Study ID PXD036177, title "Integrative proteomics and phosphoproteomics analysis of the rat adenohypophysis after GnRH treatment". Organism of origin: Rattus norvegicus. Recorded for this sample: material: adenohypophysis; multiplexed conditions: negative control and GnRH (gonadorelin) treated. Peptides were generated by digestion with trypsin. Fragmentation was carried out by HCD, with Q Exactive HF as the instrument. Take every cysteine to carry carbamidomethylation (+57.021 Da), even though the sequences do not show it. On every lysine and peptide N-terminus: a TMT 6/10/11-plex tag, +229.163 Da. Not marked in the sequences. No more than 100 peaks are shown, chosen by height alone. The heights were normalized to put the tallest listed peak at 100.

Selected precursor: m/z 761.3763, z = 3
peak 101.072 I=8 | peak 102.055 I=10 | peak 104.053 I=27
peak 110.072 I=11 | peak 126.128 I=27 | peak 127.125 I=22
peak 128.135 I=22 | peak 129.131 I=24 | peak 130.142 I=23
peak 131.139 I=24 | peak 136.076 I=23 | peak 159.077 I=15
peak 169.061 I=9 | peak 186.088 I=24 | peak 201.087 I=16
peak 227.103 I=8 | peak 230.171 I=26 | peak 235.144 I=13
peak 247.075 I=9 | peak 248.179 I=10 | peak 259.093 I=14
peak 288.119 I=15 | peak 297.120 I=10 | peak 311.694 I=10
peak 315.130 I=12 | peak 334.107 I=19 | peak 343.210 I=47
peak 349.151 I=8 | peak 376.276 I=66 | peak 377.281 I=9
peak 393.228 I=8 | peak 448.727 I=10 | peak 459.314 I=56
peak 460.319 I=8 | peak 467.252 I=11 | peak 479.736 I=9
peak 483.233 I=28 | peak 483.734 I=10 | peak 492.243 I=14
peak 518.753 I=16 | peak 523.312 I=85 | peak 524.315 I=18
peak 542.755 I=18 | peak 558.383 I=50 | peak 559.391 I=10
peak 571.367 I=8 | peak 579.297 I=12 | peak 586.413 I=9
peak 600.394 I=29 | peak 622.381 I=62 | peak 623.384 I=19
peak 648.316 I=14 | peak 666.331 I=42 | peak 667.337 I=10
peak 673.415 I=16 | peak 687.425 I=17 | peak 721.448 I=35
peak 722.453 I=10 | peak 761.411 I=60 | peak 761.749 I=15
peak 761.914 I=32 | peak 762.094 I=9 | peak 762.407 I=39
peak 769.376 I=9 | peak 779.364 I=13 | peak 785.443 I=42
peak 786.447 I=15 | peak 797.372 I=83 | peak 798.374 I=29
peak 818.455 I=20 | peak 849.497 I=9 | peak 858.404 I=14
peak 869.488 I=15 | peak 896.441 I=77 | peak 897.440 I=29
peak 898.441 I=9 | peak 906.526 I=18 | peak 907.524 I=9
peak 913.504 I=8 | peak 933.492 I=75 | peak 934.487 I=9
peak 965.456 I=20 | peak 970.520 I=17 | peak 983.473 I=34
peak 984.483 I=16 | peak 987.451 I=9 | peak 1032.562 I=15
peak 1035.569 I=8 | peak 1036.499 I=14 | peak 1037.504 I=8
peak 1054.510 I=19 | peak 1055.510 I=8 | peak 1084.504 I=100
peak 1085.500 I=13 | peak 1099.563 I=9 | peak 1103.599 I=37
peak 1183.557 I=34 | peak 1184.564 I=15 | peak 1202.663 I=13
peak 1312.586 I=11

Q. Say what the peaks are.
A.
| m/z | ion |
|---|---|
| 101.072 | Q immonium |
| 102.055 | E immonium |
| 104.053 | M immonium |
| 126.128 | reporter ion |
| 127.125 | reporter ion |
| 128.135 | reporter ion |
| 129.131 | reporter ion |
| 130.142 | reporter ion |
| 131.139 | reporter ion |
| 136.076 | Y immonium |
| 159.077 | internal-SA |
| 186.088 | internal-GQ |
| 201.087 | internal-AE |
| 230.171 | tag ion |
| 259.093 | internal-EE |
| 288.119 | internal-SAE |
| 297.120 | internal-EGQ-H2O |
| 311.694 | y3++ |
| 315.130 | internal-EGQ |
| 349.151 | internal-GQY |
| 376.276 | y1 |
| 377.281 | y1 isotope |
| 393.228 | y4++ |
| 459.314 | y2-CH4SO |
| 460.319 | y2-CH4SO isotope |
| 523.312 | y2 |
| 524.315 | y2 isotope |
| 558.383 | y3-CH4SO |
| 559.391 | y3-CH4SO isotope |
| 579.297 | b3 |
| 622.381 | y3 |
| 623.384 | y3 isotope |
| 648.316 | b4-H2O |
| 666.331 | b4 |
| 667.337 | b4 isotope |
| 721.448 | y4-CH4SO |
| 722.453 | y4-CH4SO isotope |
| 769.376 | a5 |
| 779.364 | b5-H2O |
| 785.443 | y4 |
| 786.447 | y4 isotope |
| 797.372 | b5 |
| 798.374 | b5 isotope |
| 896.441 | b6 |
| 897.440 | b6 isotope |
| 898.441 | b6 2nd isotope |
| 906.526 | y6-CH4SO |
| 907.524 | y6-CH4SO isotope |
| 913.504 | y5 |
| 965.456 | b7-H2O |
| 970.520 | y6 |
| 983.473 | b7 |
| 984.483 | b7 isotope |
| 1035.569 | y7-CH4SO |
| 1036.499 | b8-H2O |
| 1037.504 | b8-H2O isotope |
| 1054.510 | b8 |
| 1055.510 | b8 isotope |
| 1099.563 | y7 |
| 1183.557 | b9 |
| 1184.564 | b9 isotope |
| 1312.586 | b10 |

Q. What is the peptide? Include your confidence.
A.
1. DFSSMVSAEEGQYVM(ox)K - 0.99

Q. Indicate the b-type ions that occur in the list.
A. b3, b4, b5, b6, b7, b8, b9 and b10.

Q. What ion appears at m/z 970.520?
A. The peak at m/z 970.520 belongs to y6, i.e. the last 6 residues (GQYVMK), charge 1+.

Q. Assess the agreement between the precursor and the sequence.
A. Using the theoretical m/z of 761.3743, one obtains an error of +2.6 ppm.

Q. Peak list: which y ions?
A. y1, y2, y3, y4, y5, y6 and y7.